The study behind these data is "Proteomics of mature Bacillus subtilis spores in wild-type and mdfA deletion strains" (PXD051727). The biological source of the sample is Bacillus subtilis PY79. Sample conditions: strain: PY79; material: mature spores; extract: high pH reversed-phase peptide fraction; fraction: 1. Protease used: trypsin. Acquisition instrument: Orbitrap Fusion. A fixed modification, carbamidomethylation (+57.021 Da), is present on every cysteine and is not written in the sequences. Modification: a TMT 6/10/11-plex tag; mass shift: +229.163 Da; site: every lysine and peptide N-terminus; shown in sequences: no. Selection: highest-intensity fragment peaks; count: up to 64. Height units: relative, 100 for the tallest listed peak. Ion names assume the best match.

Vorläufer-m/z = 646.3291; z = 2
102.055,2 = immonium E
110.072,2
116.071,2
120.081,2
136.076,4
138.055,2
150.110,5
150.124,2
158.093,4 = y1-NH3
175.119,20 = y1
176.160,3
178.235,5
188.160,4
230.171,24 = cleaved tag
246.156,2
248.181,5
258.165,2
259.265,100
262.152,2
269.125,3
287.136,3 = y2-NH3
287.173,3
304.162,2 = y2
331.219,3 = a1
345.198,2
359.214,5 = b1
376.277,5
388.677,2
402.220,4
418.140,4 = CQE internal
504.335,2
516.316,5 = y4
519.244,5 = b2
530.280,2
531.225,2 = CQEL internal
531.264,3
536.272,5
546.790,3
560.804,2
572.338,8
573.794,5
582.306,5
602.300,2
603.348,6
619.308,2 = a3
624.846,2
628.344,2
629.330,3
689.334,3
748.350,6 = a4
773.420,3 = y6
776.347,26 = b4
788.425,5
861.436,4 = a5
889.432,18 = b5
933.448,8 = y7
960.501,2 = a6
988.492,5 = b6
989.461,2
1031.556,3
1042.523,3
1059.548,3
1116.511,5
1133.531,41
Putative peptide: ECQELVER
How sure: secure, 99%
Mods: only the fixed ones | Elemental formula: C50[13C]4H91N14[15N]O19S | Explained intensity: 36% | Backbone bonds with an ion: 6 of 7 | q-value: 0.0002 | Source protein: Probable fructose-bisphosphate aldolase (fbaA, P13243) | Protein positions: 160-167 | Protein's organism: Bacillus subtilis | Observed mass: 1290.644 Da